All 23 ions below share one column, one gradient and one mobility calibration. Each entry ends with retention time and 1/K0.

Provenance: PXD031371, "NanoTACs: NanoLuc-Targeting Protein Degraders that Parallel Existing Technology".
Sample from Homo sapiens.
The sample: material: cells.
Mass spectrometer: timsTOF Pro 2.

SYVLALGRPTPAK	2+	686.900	56.9	0.990
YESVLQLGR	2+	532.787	65.5	0.845
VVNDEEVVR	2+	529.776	39.1	0.818
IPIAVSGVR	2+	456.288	55.8	0.783
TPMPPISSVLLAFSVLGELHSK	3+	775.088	117.3	1.011
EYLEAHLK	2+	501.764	43.0	0.855
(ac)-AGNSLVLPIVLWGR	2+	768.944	116.6	1.078
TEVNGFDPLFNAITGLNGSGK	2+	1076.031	108.2	1.218
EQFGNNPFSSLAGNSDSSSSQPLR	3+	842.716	89.0	1.016
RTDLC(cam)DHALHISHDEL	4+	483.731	58.2	0.790
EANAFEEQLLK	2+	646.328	74.9	0.917
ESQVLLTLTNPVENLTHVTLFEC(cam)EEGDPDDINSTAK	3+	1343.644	110.8	1.174
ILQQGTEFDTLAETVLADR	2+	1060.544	105.2	1.177
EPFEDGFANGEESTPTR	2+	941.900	67.5	1.058
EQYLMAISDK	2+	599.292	66.2	0.889
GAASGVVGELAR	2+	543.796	55.8	0.845
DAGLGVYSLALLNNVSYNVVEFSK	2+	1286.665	116.4	1.331
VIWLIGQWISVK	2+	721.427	111.0	1.024
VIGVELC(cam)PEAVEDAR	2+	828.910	83.3	1.019
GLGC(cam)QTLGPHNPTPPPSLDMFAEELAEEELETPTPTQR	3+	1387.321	108.2	1.246
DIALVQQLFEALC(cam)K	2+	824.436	116.6	1.042
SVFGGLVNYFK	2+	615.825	99.1	0.925
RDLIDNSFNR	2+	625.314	50.7	0.906